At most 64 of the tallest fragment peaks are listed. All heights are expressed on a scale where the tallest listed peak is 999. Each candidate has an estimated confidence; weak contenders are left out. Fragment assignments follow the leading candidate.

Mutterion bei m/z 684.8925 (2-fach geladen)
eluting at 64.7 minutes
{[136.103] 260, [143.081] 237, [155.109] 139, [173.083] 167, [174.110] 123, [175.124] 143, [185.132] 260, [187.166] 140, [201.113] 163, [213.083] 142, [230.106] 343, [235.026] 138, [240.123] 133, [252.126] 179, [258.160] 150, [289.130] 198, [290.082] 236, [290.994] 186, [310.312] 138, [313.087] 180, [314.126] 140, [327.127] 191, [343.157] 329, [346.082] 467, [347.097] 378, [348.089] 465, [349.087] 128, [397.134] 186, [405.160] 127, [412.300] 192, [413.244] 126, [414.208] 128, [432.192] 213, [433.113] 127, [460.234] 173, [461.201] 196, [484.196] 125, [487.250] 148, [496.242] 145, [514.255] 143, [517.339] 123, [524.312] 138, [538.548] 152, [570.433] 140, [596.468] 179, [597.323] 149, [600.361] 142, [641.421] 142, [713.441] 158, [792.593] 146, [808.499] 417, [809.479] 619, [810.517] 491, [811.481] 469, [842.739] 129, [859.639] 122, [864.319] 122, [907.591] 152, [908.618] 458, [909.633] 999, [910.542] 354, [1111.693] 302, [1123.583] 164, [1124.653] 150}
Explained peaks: y5 = 600.361, y6 +L = 713.441, b4 = 460.234, b3-H2O = 343.157
Sequence: LSC(cam)VPVLIFANK(+8) (75%)
Observed mass: 1367.770 Da

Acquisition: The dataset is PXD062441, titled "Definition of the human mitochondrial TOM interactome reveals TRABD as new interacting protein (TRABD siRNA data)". Organism(s): Homo sapiens. Sample conditions: strain: HEK293 Flp-In T-REx; material: whole cell lysate; medium: SILAC DMEM high glucose with 10% dialyzed FBS; time: 72 h after siRNA transfection; silac mix: TRABD siRNA versus non-targeting siRNA. Proteins were subjected to digestion with trypsin. The peptide ions were fragmented by HCD; the mass spectrometer was Orbitrap Ascend.